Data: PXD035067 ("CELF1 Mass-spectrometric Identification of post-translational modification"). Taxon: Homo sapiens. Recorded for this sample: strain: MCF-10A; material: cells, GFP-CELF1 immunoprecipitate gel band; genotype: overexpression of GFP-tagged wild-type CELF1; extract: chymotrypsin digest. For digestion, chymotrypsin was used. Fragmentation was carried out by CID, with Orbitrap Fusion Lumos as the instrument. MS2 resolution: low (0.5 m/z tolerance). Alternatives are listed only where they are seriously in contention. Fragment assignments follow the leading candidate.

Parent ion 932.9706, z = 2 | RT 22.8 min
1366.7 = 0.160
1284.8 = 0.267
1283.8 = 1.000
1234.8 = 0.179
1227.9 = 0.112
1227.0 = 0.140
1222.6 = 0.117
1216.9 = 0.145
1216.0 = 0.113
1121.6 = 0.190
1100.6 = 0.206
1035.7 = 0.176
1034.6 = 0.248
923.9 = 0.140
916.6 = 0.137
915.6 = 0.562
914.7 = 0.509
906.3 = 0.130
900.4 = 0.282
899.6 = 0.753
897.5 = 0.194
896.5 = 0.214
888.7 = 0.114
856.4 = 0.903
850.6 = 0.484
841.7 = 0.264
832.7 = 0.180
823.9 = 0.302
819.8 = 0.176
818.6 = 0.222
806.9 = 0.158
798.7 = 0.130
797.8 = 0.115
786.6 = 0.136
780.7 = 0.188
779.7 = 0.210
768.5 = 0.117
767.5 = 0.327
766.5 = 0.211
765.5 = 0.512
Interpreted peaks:
765.5: y7
1034.6: y10
1121.6: y11
1222.6: y12
1366.7: y14
1100.6: b12
850.6: b18 2+
923.9: precursor-H2O 2+
766.5: y7 M+1
1035.7: y10 M+1
Call: LLNASGSTSTPAPSRTASF
Assignment confidence: 99%
Runners-up: none close
Theoretical neutral mass: 1863.9327 Da
Mass error: -3.2 ppm
Matched intensity: 23%
Cleavages seen: 6 of 18
Protein: ATP-citrate synthase (ACLY, P53396)
Organism: Homo sapiens
Observed mass: 1863.927 Da